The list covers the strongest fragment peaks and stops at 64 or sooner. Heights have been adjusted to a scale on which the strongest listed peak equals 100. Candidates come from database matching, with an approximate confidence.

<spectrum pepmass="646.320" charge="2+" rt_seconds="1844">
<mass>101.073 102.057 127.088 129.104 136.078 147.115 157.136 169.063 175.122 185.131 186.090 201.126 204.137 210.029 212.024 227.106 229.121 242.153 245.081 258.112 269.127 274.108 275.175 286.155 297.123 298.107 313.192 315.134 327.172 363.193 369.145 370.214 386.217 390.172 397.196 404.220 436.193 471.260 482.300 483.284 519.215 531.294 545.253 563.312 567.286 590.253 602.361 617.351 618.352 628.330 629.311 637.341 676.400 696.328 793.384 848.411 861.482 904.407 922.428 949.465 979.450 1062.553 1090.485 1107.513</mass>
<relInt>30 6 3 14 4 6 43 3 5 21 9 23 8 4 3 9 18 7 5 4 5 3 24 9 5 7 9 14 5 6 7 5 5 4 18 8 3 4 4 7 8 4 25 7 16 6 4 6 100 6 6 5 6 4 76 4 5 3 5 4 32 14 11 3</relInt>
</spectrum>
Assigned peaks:
y1+: 147.115
y3+: 404.220
y4+: 567.286
y5+: 696.328
y6+: 793.384
y6++: 397.196
y7+: 922.428
y8+: 979.450
y9+: 1107.513
b2+: 185.131
b3+: 313.192
b4+: 370.214
y1-H2O+: 129.104
y2-NH3+: 201.126
y9-NH3+: 1090.485
y9-H2O++: 545.253
a2+: 157.136
internal QG: 186.090
internal EP: 227.106
internal LQ: 242.153
internal E[Carbamidomethyl]A: 258.112
internal QGE-H2O: 297.123
internal QGE: 315.134
internal PEY: 390.172
internal EPEY: 519.215
immonium Q: 101.073
immonium E: 102.057
immonium Y: 136.078
Match: ALQGEPEYE[Carbamidomethyl]AK (30%); alternatively ALQGEPEYEAK[Carbamidomethyl] (15%)
The site of the modification is ambiguous.

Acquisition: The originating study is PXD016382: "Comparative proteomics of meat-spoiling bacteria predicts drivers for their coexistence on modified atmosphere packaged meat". Conditions of this sample: material: bacterial cells; medium: meat simulation medium; time: exponential growth phase. Digested with trypsin. How were the spectra acquired? On Q Exactive HF-X, using HCD.